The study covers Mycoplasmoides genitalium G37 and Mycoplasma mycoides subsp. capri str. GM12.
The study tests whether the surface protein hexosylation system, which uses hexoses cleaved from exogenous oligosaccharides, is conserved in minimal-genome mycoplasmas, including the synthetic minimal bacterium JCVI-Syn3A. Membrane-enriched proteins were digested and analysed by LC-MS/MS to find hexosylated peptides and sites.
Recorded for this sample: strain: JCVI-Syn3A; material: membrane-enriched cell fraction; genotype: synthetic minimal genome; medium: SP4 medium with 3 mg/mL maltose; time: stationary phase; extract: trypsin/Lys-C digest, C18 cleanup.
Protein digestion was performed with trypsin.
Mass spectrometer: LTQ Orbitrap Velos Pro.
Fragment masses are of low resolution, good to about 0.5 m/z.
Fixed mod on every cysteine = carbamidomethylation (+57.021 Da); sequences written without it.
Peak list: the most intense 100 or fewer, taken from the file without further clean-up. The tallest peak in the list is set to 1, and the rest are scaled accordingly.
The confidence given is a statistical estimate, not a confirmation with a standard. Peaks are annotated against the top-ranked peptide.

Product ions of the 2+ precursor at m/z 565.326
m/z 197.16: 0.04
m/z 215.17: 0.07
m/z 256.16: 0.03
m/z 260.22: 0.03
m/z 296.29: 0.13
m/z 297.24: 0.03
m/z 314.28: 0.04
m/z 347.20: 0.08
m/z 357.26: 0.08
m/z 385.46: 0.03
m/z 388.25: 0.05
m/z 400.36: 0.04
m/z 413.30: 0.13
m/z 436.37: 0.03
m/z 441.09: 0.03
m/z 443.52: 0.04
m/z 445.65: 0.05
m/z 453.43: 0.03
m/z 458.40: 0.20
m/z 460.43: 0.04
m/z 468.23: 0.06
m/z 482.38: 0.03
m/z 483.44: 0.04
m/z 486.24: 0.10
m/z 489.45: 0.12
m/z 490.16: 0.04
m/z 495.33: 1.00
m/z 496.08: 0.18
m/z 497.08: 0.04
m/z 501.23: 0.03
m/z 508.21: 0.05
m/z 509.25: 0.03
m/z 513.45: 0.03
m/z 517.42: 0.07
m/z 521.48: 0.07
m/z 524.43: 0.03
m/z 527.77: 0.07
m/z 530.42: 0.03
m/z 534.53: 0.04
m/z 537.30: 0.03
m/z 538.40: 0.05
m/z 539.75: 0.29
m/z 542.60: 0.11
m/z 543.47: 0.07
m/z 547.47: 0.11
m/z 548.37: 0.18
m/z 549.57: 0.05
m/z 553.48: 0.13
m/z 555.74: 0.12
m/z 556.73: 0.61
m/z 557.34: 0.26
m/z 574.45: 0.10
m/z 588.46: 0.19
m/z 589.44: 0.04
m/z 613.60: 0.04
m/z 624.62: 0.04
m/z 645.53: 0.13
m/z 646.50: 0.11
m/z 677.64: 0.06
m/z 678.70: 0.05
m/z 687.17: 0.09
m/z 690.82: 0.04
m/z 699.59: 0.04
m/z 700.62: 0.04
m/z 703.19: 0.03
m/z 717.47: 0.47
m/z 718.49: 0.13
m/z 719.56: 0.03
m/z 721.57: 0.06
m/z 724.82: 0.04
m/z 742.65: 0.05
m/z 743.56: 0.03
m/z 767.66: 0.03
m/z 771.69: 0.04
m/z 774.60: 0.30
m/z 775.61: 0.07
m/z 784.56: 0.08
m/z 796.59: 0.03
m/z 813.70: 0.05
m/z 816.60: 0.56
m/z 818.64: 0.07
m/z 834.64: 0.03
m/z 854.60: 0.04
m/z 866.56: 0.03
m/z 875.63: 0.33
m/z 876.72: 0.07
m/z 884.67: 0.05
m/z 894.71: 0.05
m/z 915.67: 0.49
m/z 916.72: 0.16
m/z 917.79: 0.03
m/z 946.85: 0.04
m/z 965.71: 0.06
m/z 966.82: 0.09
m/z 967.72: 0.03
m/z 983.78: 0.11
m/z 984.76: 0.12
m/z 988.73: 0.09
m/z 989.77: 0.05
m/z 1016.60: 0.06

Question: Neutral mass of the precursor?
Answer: Neutral mass: 1128.637 Da; formula: (m/z − 1.00728) × 2.

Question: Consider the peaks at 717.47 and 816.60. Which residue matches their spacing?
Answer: Here the gap is 99.13, a match for valine (V) with its residue mass of 99.07.

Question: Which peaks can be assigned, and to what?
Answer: y5 (517.42); y6 (588.46); y7 (717.47); y8 (816.60); y9 (915.67); y9^2 (458.40); b3 (314.28); b4 (413.30); b5 (542.60); b9 (884.67); b10 (983.78); y7-18 (699.59); b3-18 (296.29); b5-18 (524.43); b9-18 (866.56); b10-18 (965.71); a4 (385.46); parent-18^2 (556.73); y6+i (589.44); y7+i (718.49); y9+i (916.72)

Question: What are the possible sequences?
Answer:
#1 LTVVEAEAAVK: 0.99

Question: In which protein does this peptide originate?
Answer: Elongation factor P (efp, Q6MTF7, Mycoplasma mycoides), residues 130 to 140.

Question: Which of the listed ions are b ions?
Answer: b3, b4, b5, b9 and b10.